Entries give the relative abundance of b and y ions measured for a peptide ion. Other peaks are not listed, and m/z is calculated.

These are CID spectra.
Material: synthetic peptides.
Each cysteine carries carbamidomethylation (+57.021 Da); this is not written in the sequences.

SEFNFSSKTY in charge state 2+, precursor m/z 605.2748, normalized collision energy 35
1. 182.081=24 "y1"
2. 217.082=24 "b2"
3. 283.129=40 "y2"
4. 293.148=1 "y5^2+"
5. 364.150=12 "b3"
6. 366.682=1 "y6^2+"
7. 411.224=14 "y3"
8. 423.703=1 "y7^2+"
9. 464.214=5 "b8^2+"
10. 478.193=12 "b4"
11. 497.237=43 "y8^2+"
12. 498.256=26 "y4"
13. 514.738=60 "b9^2+"
14. 585.288=68 "y5"
15. 625.262=30 "b5"
16. 712.294=10 "b6"
17. 732.356=35 "y6"
18. 799.326=8 "b7"
19. 846.399=36 "y7"
20. 927.421=53 "b8"
21. 993.468=53 "y8"
22. 1028.468=100 "b9"
23. 1122.510=1 "y9"

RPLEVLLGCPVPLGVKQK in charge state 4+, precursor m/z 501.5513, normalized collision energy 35
1. 147.113=1 "y1"
2. 168.116=1 "y4^3+"
3. 184.126=1 "b3^2+"
4. 187.124=1 "y5^3+"
5. 202.137=1 "y3^2+"
6. 224.818=1 "y6^3+"
7. 254.161=1 "b2"
8. 257.169=1 "y7^3+"
9. 275.171=1 "y2"
10. 280.182=1 "y5^2+"
11. 290.192=1 "y8^3+"
12. 298.182=3 "b5^2+"
13. 322.543=2 "y9^3+"
14. 336.724=1 "y6^2+"
15. 354.724=19 "b6^2+"
16. 367.245=1 "b3"
17. 375.886=2 "y10^3+"
18. 385.250=2 "y7^2+"
19. 394.894=5 "y11^3+"
20. 403.266=1 "y3"
21. 411.266=59 "b7^2+"
22. 432.588=19 "y12^3+"
23. 434.784=1 "y8^2+"
24. 439.777=19 "b8^2+"
25. 470.283=9 "y13^3+"
26. 483.311=50 "y9^2+"
27. 496.288=3 "b4"
28. 519.792=11 "b9^2+"
29. 546.320=1 "y15^3+"
30. 559.356=1 "y5"
31. 563.326=24 "y10^2+"
32. 577.011=2 "b16^3+"
33. 584.015=2 "y16^3+"
34. 591.837=100 "y11^2+"
35. 595.356=11 "b5"
36. 648.379=22 "y12^2+"
37. 666.379=1 "b12^2+"
38. 704.921=6 "y13^2+"
39. 708.440=21 "b6"
40. 751.432=1 "b14^2+"
41. 754.455=1 "y14^2+"
42. 769.493=1 "y7"
43. 821.524=3 "b7"
44. 865.013=1 "b16^2+"
45. 868.561=1 "y8"
46. 875.518=1 "y16^2+"
47. 878.546=1 "b8"
48. 965.614=1 "y9"
49. 1038.576=1 "b9"

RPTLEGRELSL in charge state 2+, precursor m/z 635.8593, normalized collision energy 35
1. 219.134=10 "y2"
2. 254.161=23 "b2"
3. 299.171=1 "b5^2+"
4. 309.184=1 "y5^2+"
5. 327.682=2 "b6^2+"
6. 332.218=1 "y3"
7. 355.209=3 "b3"
8. 402.217=1 "y7^2+"
9. 405.733=29 "b7^2+"
10. 468.293=10 "b4"
11. 470.254=44 "b8^2+"
12. 509.282=3 "y9^2+"
13. 526.796=18 "b9^2+"
14. 557.809=15 "y10^2+"
15. 570.312=72 "b10^2+"
16. 597.336=89 "b5"
17. 654.357=7 "b6"
18. 674.383=100 "y6"
19. 803.426=12 "y7"
20. 810.458=2 "b7"
21. 916.510=14 "y8"
22. 939.501=1 "b8"
23. 1017.557=29 "y9"
24. 1052.585=1 "b9"
25. 1114.610=74 "y10"
26. 1139.617=1 "b10"

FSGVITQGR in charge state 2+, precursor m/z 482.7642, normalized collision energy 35
1. 175.119=5 "y1"
2. 231.127=1 "y4^2+"
3. 232.140=4 "y2"
4. 235.108=13 "b2"
5. 287.669=1 "y5^2+"
6. 292.129=7 "b3"
7. 337.203=1 "y6^2+"
8. 360.199=8 "y3"
9. 391.198=38 "b4"
10. 409.230=11 "y8^2+"
11. 461.247=46 "y4"
12. 504.282=16 "b5"
13. 574.331=100 "y5"
14. 605.329=3 "b6"
15. 673.399=7 "y6"
16. 730.421=32 "y7"
17. 733.388=3 "b7"
18. 790.409=3 "b8"
19. 817.453=10 "y8"

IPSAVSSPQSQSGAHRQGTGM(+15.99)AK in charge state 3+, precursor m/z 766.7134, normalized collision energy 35
1. 262.131=1 "y5^2+"
2. 298.176=1 "b3"
3. 354.671=1 "y7^2+"
4. 365.185=1 "y3"
5. 369.213=4 "b4"
6. 422.207=1 "y4"
7. 432.721=1 "y8^2+"
8. 468.282=9 "b5"
9. 501.251=1 "y9^2+"
10. 523.254=1 "y5"
11. 536.769=1 "y10^2+"
12. 555.314=2 "b6"
13. 565.280=1 "y11^2+"
14. 580.276=1 "y6"
15. 608.796=2 "y12^2+"
16. 642.346=3 "b7"
17. 672.826=1 "y13^2+"
18. 708.334=5 "y7"
19. 716.341=7 "y14^2+"
20. 717.852=8 "b15^2+"
21. 739.398=11 "b8"
22. 795.903=1 "b16^2+"
23. 828.897=36 "y16^2+"
24. 859.932=1 "b17^2+"
25. 864.436=3 "y8"
26. 867.457=1 "b9"
27. 872.413=27 "y17^2+"
28. 888.443=1 "b18^2+"
29. 915.929=100 "y18^2+"
30. 938.967=1 "b19^2+"
31. 965.463=32 "y19^2+"
32. 967.477=2 "b20^2+"
33. 1000.982=19 "y20^2+"
34. 1001.495=19 "y9"
35. 1040.995=1 "b21^2+"
36. 1044.498=60 "y21^2+"
37. 1072.532=1 "y10"
38. 1082.548=1 "b11"
39. 1093.024=13 "y22^2+"
40. 1129.553=1 "y11"
41. 1216.585=1 "y12"
42. 1226.601=1 "b13"
43. 1297.638=1 "b14"
44. 1344.644=1 "y13"
45. 1431.676=1 "y14"

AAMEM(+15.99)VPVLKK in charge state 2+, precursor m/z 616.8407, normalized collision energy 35
1. 274.122=2 "b3"
2. 275.208=7 "y2"
3. 342.244=1 "y6^2+"
4. 388.292=7 "y3"
5. 403.165=3 "b4"
6. 480.283=7 "y8^2+"
7. 487.360=4 "y4"
8. 543.788=3 "b10^2+"
9. 545.804=54 "y9^2+"
10. 550.200=6 "b5"
11. 581.322=13 "y10^2+"
12. 584.413=100 "y5"
13. 649.268=10 "b6"
14. 683.481=13 "y6"
15. 746.321=1 "b7"
16. 830.517=18 "y7"
17. 845.390=5 "b8"
18. 958.474=13 "b9"
19. 959.559=19 "y8"
20. 1086.569=5 "b10"
21. 1090.600=5 "y9"

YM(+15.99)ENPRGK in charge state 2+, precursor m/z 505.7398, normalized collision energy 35
1. 147.113=5 "y1"
2. 204.134=3 "y2"
3. 229.148=9 "y4^2+"
4. 286.169=2 "y5^2+"
5. 311.106=35 "b2"
6. 360.235=5 "y3"
7. 404.176=6 "b6^2+"
8. 424.208=39 "y7^2+"
9. 432.687=5 "b7^2+"
10. 440.149=31 "b3"
11. 457.288=86 "y4"
12. 554.192=19 "b4"
13. 571.331=47 "y5"
14. 651.244=5 "b5"
15. 700.374=100 "y6"
16. 807.345=7 "b6"
17. 847.409=9 "y7"
18. 864.367=12 "b7"

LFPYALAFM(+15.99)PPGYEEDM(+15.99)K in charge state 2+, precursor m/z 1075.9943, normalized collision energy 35
1. 358.213=1 "b3"
2. 409.175=6 "y3"
3. 521.276=5 "b4"
4. 538.218=9 "y4"
5. 541.229=1 "y9^2+"
6. 592.313=21 "b5"
7. 614.747=1 "y10^2+"
8. 667.260=13 "y5"
9. 688.281=1 "y11^2+"
10. 705.397=34 "b6"
11. 723.799=2 "y12^2+"
12. 776.434=52 "b7"
13. 780.341=3 "y13^2+"
14. 815.860=6 "y14^2+"
15. 830.324=7 "y6"
16. 887.345=32 "y7"
17. 897.392=1 "y15^2+"
18. 923.503=100 "b8"
19. 984.398=37 "y8"
20. 1019.452=10 "y17^2+"
21. 1081.451=70 "y9"
22. 1167.591=13 "b10"
23. 1228.486=100 "y10"
24. 1264.643=2 "b11"
25. 1321.665=4 "b12"
26. 1375.554=97 "y11"
27. 1446.592=89 "y12"
28. 1484.728=15 "b13"
29. 1559.676=27 "y13"
30. 1613.771=11 "b14"
31. 1630.713=11 "y14"
32. 1742.813=6 "b15"
33. 1793.776=2 "y15"
34. 1857.840=5 "b16"
35. 1890.829=3 "y16"

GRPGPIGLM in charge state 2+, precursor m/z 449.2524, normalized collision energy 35
1. 150.058=20 "y1"
2. 214.130=21 "b2"
3. 233.132=1 "b5^2+"
4. 263.142=9 "y2"
5. 311.183=1 "b3"
6. 318.185=3 "b7^2+"
7. 320.164=10 "y3"
8. 368.204=2 "b4"
9. 374.727=100 "b8^2+"
10. 420.742=5 "y8^2+"
11. 433.248=3 "y4"
12. 465.257=1 "b5"
13. 530.301=1 "y5"
14. 578.341=17 "b6"
15. 587.322=1 "y6"
16. 635.362=10 "b7"
17. 684.375=46 "y7"
18. 748.446=47 "b8"